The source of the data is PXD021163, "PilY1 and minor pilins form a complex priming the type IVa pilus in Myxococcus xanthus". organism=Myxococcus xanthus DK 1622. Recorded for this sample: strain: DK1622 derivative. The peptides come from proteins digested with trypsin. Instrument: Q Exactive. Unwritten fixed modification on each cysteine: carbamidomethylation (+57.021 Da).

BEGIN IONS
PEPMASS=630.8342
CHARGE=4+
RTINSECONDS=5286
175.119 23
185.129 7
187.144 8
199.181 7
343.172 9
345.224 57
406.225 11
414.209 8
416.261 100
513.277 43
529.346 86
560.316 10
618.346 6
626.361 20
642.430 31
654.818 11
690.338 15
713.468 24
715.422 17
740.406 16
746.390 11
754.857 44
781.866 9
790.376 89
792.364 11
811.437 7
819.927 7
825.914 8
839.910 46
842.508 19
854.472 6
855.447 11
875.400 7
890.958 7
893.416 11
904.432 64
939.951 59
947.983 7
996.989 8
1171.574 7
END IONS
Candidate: RADAVINAASSDHAEAVEALLAGLR
P(correct): 99%
Mods: none
Elemental formula: C106H178N34O37
Calculated monoisotopic mass: 2519.3092 Da
Bonds covered: 19 of 24
Peak labels:
mz,ion
416.261,y4
790.376,b16(2+)
529.346,y5
904.432,b18(2+)
939.951,b19(2+)
345.224,y3
839.910,b17(2+)
754.857,b15(2+)
513.277,b5
642.430,y6
713.468,y7
175.119,y1
626.361,b6
842.508,y8
740.406,b7
690.338,b14(2+)
855.447,y17(2+)
406.225,b8(2+)
654.818,b13(2+)
343.172,b3
781.866,b16-NH3(2+)
414.209,b4
185.129,int AL
819.927,y16(2+)
811.437,b8
890.958,y18(2+)
1171.574,b12
947.983,y19(2+)